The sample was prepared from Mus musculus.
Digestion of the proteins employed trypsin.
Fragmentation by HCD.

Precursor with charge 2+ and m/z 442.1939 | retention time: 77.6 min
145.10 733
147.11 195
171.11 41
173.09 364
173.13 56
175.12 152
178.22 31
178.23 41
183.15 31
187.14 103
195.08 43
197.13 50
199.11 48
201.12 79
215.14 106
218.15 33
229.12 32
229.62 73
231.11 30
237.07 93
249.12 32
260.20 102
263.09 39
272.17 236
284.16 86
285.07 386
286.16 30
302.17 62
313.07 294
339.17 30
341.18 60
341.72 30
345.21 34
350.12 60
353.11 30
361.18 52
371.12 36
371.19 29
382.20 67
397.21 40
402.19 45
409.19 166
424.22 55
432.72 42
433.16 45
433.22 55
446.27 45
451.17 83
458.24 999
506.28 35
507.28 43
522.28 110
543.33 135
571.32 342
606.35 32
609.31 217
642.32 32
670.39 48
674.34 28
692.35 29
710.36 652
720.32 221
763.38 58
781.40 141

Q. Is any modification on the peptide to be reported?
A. The answer is yes: methylthio (MMTS) blocking on C2.

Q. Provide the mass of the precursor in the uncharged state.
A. 882.373 Da, calculated as (m/z − 1.00728) × 2.

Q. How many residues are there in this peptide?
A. A total of 7 residues.

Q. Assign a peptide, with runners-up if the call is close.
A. YC(mmts)IPGER
Confidence in the match: very high

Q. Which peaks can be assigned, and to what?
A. y1 = 175.12, y4²⁺ = 229.62, a2 = 285.07, y5²⁺ = 286.16, b2 = 313.07, y3 = 361.18, int IPGE = 397.21, y4 = 458.24, y5 = 571.32, y6 = 720.32
Probable co-eluting peptide: TATSLC(mmts)LK, charge 2, m/z 441.72; its peaks: y1 = 147.11, b2 = 173.09, y2 = 260.20, y3 = 409.19, y4 = 522.28, y5 = 609.31, y6 = 710.36, y7 = 781.40